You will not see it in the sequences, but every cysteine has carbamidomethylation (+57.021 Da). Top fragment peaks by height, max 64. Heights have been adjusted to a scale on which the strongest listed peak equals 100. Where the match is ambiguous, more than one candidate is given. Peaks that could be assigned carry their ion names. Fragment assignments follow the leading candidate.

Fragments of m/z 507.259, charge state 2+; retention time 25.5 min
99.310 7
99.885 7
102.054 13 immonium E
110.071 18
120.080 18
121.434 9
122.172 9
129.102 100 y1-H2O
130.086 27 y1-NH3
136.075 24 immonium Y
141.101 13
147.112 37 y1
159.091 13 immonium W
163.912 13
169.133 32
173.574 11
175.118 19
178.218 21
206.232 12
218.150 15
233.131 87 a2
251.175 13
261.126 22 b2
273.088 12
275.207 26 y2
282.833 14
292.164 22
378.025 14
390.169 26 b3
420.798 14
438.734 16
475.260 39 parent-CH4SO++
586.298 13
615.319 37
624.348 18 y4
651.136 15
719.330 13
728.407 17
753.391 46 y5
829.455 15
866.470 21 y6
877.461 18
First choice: M(ox)IEWYKK
Certainty: 99%
PTMs: oxidation on M1
Calculated monoisotopic mass: 1012.5052 Da
Backbone bonds with an ion: 5 of 6
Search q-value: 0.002
Protein match: DUF805 domain-containing protein (Fjoh_0838, A5FLN8)
Protein positions: 1-7
Taxon: Flavobacterium johnsoniae

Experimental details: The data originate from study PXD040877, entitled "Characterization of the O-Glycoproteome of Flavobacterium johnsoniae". Biological source: Flavobacterium johnsoniae UW101. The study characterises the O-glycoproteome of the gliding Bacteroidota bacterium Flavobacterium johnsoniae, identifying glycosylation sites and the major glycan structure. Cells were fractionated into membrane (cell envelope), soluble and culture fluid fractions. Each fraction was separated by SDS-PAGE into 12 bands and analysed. The sample: strain: UW101; extract: SDS-PAGE gel bands, trypsin digest. Cleavage enzyme: trypsin. Acquisition instrument: Orbitrap Fusion Lumos.